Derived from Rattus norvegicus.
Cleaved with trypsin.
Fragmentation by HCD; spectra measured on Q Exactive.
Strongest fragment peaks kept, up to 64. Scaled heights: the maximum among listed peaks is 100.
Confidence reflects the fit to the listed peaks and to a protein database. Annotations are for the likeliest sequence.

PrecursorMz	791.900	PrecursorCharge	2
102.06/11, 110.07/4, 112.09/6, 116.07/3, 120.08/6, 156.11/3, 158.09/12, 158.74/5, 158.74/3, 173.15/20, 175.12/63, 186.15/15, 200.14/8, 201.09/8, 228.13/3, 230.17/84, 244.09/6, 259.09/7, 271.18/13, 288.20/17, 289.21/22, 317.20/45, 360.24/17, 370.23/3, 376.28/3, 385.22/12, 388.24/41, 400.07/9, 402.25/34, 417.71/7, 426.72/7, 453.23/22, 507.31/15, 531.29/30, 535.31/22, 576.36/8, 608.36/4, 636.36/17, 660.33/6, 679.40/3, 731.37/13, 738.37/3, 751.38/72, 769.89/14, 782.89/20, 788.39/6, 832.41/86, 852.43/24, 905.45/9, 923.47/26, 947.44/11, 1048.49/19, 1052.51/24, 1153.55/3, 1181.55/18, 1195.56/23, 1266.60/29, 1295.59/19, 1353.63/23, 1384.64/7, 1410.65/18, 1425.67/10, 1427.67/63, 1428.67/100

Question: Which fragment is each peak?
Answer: 175.12 [y1+], 288.20 [y2+], 402.25 [y3+], 531.29 [y4+], 660.33 [y5+], 731.37 [y6+], 832.41 [y7+], 947.44 [y8+], 1048.49 [y9+], 1195.56 [y10+], 1266.60 [y11+], 317.20 [b1+], 388.24 [b2+], 535.31 [b3+], 636.36 [b4+], 751.38 [b5+], 852.43 [b6+], 923.47 [b7+], 1052.51 [b8+], 1181.55 [b9+], 1295.59 [b10+], 158.09 [y1-NH3+], 271.18 [y2-NH3+], 385.22 [y3-NH3+], 370.23 [b2-H2O+], 905.45 [b7-H2O+], 289.21 [a1+], 360.24 [a2+], 507.31 [a3+], 608.36 [a4+], 1153.55 [a9+], 782.89 [prec-H2O++], 200.14 [int. NI-CO], 201.09 [int. AE], 228.13 [int. NI], 244.09 [int. EN], 259.09 [int. EE], 102.06 [Imm-E], 112.09 [Imm-R-NH3], 120.08 [Imm-F], 230.17 [tag ion]

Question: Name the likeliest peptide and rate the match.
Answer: [TMT6plex]-SAFTDTAEENIR
Confidence: 99%
Lower-ranked matches: none